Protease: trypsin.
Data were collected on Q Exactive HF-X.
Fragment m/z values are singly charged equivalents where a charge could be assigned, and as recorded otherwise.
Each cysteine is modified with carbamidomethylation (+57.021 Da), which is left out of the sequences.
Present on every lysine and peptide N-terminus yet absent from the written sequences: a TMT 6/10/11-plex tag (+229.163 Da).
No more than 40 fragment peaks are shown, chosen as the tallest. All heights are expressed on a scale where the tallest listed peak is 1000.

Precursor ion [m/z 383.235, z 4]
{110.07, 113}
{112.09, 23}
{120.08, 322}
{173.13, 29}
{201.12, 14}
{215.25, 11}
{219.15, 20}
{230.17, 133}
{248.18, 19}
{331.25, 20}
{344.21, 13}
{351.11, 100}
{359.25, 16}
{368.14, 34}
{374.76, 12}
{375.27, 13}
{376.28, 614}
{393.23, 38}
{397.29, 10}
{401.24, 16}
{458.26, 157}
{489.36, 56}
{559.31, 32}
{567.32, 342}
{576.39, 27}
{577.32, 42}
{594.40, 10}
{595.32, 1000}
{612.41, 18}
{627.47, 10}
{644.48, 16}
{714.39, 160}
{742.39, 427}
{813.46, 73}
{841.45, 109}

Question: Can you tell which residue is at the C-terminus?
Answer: That is lysine (K).

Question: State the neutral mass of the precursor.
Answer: 1528.911 Da [(m/z − 1.00728) × 4].

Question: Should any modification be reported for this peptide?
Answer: No modification to report.

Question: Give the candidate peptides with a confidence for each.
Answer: NGGHFVISIK (0.99)

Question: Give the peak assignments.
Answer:
* 110.07 = immonium H
* 120.08 = immonium F
* 173.13 = int IS-CO
* 201.12 = int IS
* 230.17 = cleaved tag
* 344.21 = b1
* 359.25 = y1-NH3
* 376.28 = y1
* 401.24 = b2
* 458.26 = b3
* 489.36 = y2
* 567.32 = a4
* 576.39 = y3
* 595.32 = b4
* 714.39 = a5
* 742.39 = b5
* 813.46 = a6
* 841.45 = b6

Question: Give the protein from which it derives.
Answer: rRNA 2'-O-methyltransferase fibrillarin (FBL, P22087), residues 256 to 265.